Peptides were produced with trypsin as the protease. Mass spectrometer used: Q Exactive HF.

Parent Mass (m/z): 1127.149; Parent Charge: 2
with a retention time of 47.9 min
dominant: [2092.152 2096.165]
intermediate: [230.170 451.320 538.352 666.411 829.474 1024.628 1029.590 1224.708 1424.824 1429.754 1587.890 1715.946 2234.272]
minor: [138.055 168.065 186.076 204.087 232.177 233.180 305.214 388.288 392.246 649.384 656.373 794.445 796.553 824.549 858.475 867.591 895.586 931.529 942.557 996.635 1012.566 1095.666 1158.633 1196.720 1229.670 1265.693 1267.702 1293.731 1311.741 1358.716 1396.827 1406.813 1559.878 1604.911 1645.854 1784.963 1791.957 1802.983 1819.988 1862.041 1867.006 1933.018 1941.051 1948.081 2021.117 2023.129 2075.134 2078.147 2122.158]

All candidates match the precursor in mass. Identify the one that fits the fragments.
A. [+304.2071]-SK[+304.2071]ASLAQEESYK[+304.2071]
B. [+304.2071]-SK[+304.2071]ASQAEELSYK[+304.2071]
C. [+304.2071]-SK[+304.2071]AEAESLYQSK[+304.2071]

C: [+304.2071]-SK[+304.2071]AEAESLYQSK[+304.2071].

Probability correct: 0.99
Annotated peaks: 305.214 (intact tag), 392.246 (b1), 451.320 (y1), 538.352 (y2), 649.384 (y3-NH3), 656.373 (b7^2), 666.411 (y3), 794.445 (b9^2), 796.553 (a2), 824.549 (b2), 829.474 (y4), 858.475 (b10^2), 867.591 (a3), 895.586 (b3), 931.529 (y11^2), 942.557 (y5), 996.635 (a4), 1012.566 (y6-NH3), 1024.628 (b4), 1029.590 (y6), 1095.666 (b5), 1158.633 (y7), 1196.720 (a6), 1224.708 (b6), 1229.670 (y8), 1293.731 (b7-H2O), 1311.741 (b7), 1358.716 (y9), 1396.827 (a8), 1406.813 (b8-H2O), 1424.824 (b8), 1429.754 (y10), 1587.890 (b9), 1715.946 (b10), 1784.963 (b11-H2O), 1802.983 (b11), 1862.041 (y11)